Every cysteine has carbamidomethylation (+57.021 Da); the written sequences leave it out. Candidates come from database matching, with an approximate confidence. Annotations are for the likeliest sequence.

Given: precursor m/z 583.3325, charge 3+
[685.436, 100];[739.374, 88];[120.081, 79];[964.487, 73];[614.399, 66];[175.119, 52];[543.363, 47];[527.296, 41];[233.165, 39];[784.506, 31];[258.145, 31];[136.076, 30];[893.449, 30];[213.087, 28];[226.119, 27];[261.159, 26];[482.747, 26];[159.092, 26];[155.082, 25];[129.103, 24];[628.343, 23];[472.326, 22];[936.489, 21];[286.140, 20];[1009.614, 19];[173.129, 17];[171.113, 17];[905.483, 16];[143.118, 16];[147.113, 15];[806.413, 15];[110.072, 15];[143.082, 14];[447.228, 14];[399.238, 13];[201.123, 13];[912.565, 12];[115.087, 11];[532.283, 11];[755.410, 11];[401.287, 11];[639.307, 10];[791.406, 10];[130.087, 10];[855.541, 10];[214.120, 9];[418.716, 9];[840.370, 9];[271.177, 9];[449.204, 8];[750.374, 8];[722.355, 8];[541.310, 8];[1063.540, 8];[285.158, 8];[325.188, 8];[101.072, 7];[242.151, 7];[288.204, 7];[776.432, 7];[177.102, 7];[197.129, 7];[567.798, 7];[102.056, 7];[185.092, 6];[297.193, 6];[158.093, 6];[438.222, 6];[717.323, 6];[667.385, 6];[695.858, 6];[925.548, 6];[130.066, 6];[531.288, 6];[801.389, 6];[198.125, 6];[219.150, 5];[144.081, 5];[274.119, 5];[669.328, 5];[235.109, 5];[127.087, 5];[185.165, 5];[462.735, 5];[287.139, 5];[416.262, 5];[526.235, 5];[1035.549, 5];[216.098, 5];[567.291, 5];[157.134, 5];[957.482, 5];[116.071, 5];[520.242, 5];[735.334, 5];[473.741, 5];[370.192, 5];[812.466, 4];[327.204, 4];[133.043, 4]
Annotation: y1 +R 175.119 | y2 +L 288.204 | y3 +I 401.287 | y4 +A 472.326 | y5 +A 543.363 | y6 +A 614.399 | y7 +A 685.436 | y8 +V 784.506 | y9 +A 855.541 | y10 +G 912.565 | y11 +P 1009.614 | b3 +RLE 399.238 | b4 +Q 527.296 | b6 +PD 739.374 | b6++ 370.192 | b7++ +P 418.716 | b8 +G 893.449 | b8++ 447.228 | b9 +A 964.487 | b9++ 482.747 | b10++ +V 532.283 | b11++ +A 567.798 | y1-NH3 158.093 | y2-NH3 271.177 | b2-NH3++ 127.087 | b6-NH3 722.355 | b8-H2O++ 438.222 | b9-H2O++ 473.741 | a9 936.489 | int. AA-CO 115.087 | int. AA 143.082 | int. AV-CO 143.118 | int. PG 155.082 | int. AV 171.113 | int. PD-CO 185.092 | int. QP-CO 198.125 | int. PD 213.087 | int. AAA 214.120 | int. QP 226.119 | int. AVA 242.151 | int. AAAA 285.158 | int. PGAV 325.188 | int. AAAI 327.204 | Imm-Q 101.072 | Imm-E 102.056
Plausible peptides:
* RLEQPDPGAVAAAAILR [confident]
Chemical formula: C76H130N24O23
Monoisotopic mass: 1746.9741 Da
Cleavages seen: 13 of 16
Source protein: Triokinase/FMN cyclase (TKFC, Q3LXA3)
Position in protein: 551-567
Measured neutral mass: 1746.976 Da

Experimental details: Source species: Homo sapiens. Conditions of this sample: material: liver tissue; method: LC-MS/MS, Q Exactive HF. MS/MS fragmentation: HCD.